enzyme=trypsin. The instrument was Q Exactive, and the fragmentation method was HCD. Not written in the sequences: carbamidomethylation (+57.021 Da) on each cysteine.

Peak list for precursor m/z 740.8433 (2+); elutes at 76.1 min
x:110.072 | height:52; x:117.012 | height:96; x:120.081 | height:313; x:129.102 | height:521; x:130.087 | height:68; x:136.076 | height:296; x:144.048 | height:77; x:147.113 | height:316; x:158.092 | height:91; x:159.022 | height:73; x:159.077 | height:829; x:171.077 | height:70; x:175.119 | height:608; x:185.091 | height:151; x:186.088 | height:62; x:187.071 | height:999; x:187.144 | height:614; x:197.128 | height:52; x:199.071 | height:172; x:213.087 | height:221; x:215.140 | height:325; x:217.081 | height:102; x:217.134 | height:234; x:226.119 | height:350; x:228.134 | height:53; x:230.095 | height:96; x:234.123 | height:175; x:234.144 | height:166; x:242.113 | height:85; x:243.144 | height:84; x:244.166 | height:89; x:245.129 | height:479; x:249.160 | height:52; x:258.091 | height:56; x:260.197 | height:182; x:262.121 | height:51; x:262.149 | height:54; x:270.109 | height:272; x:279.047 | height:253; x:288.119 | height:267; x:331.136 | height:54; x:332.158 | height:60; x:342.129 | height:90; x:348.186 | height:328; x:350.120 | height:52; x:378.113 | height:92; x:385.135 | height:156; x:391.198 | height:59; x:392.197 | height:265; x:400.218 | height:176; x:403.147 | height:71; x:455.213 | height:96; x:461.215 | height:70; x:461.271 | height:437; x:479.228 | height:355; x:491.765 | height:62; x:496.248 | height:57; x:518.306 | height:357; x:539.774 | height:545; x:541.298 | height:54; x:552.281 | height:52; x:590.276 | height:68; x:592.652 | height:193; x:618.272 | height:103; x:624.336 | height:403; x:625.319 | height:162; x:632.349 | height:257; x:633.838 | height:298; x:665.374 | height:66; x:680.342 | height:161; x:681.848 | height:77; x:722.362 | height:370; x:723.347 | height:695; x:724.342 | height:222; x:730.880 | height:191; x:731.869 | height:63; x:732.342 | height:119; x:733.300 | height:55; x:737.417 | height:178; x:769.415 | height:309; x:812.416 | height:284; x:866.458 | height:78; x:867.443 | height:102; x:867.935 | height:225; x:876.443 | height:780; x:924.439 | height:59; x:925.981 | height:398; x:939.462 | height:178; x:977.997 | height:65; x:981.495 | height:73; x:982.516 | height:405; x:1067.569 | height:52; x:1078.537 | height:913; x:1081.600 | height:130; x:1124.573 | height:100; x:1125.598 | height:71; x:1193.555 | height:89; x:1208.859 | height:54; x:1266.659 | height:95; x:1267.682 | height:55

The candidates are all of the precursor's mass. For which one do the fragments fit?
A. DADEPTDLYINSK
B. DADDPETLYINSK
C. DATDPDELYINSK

C
Number of matched b and y ions: 7 for A, 7 for B and 14 for C.

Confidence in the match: secure
Annotated peaks:
147.113,y1 +K
234.144,y2 +S
348.186,y3 +N
461.271,y4 +I
624.336,y5 +Y
737.417,y6 +L
866.458,y7 +E
981.495,y8 +D
1078.537,y9 +P
539.774,y9^2
1193.555,y10 +D
187.071,b2 +DA
288.119,b3 +T
403.147,b4 +D
129.102,y1-H2O
130.087,y1-NH3
270.109,b3-H2O
385.135,b4-H2O
159.077,a2
732.342,precursor-NH3^2
342.129,internal PDE
391.198,internal YIN
455.213,internal PDEL
618.272,internal PDELY
136.076,Y immonium